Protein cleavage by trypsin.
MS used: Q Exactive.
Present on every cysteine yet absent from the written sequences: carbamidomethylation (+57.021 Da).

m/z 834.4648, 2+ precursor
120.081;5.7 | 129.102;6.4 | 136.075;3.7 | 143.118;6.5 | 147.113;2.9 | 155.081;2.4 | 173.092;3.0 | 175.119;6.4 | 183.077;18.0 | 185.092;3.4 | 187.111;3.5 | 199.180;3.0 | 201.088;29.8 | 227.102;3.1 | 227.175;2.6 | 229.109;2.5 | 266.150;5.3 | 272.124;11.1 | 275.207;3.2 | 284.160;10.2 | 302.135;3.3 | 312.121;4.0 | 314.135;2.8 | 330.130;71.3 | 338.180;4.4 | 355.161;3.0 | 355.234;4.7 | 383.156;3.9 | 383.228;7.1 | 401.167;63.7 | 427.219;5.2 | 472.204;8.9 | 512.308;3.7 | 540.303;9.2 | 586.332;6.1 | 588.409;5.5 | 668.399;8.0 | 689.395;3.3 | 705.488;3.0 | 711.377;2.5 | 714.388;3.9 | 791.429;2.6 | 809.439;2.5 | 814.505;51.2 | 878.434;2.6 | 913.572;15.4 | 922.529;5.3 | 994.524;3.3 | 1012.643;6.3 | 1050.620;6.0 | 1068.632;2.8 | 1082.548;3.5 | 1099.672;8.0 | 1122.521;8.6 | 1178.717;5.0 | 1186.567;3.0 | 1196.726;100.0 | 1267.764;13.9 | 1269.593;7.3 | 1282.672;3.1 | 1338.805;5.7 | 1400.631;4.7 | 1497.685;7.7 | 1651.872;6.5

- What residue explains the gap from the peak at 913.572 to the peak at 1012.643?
  Spacing 99.071 -> valine (V), residue mass 99.068.

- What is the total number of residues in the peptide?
  16 residues long.

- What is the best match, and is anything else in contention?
  (ac)-SAEAAPSVVPESLLKK (99%)

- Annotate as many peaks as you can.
  129.10 y1-H2O, 147.11 y1, 173.09 a2, 183.08 b2-H2O, 185.09 PS internal, 199.18 LL-CO internal, 201.09 b2, 227.10 PE internal, 227.18 LL internal, 266.15 PSV-H2O internal, 272.12 AEA internal, 275.21 y2, 284.16 PSV internal, 302.14 a3, 312.12 b3-H2O, 314.14 PES internal, 330.13 b3, 383.16 b4-H2O, 383.23 PSVV internal, 401.17 b4, 427.22 PESL internal, 472.20 b5, 540.30 PESLL internal, 588.41 y5, 668.40 PESLLK internal, 814.51 y7, 913.57 y8, 1012.64 y9, 1099.67 y10, 1178.72 y11-H2O, 1196.73 y11, 1267.76 y12, 1338.81 y13

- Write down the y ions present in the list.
  y1, y2, y5, y7, y8, y9, y10, y11, y12 and y13.

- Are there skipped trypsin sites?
  1 missed: after K15.

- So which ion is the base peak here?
  The peak at m/z 1196.726 belongs to y11, i.e. the last 11 residues (PSVVPESLLKK), charge 1+.